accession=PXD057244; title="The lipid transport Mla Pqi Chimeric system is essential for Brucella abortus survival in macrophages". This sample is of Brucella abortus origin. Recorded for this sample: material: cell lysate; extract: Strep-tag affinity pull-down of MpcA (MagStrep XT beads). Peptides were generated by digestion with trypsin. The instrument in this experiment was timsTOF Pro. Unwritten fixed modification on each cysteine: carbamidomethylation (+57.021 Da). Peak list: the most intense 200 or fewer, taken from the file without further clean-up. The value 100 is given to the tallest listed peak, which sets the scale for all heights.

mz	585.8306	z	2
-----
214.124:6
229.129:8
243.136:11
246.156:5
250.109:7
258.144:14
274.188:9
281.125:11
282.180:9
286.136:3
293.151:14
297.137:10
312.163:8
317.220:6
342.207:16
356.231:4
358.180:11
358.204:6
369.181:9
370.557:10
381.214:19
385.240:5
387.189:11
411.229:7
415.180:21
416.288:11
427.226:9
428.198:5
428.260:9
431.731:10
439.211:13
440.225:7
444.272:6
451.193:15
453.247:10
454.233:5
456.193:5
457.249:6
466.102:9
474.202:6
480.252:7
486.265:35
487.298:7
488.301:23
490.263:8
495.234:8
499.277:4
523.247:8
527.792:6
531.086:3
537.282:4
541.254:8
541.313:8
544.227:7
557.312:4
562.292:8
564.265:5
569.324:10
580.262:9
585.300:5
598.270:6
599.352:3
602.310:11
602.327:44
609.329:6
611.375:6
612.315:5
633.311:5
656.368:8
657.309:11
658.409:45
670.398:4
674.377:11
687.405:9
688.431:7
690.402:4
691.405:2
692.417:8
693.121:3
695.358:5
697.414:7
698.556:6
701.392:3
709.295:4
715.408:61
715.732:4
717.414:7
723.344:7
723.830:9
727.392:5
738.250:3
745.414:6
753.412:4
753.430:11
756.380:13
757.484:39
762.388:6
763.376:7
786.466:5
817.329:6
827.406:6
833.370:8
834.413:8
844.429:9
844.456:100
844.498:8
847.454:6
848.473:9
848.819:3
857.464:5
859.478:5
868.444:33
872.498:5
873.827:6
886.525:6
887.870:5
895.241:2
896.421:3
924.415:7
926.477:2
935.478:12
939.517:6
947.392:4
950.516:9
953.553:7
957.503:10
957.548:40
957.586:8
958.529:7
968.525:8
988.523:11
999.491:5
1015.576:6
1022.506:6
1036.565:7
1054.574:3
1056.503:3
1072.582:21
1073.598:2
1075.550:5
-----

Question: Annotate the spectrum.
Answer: 229.129 y2-NH3 | 246.156 y2 | 293.151 y5-NH3^2+ | 342.207 y3-NH3 | 358.204 y6^2+ | 439.211 b4-NH3 | 487.298 y4 | 569.324 b5 | 602.327 y5 | 715.408 y6 | 844.456 y7 | 939.517 y8-H2O | 957.548 y8

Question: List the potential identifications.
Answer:
  VNIEIDQLAR, 0.99
Probably mixed in: VGEEVEIVGIK (2+, m/z 586.33): 317.220 y3 | 415.180 b4 | 416.288 y4 | 658.409 y6 | 756.380 b7 | 757.484 y7 | 886.525 y8 | 1072.582 y10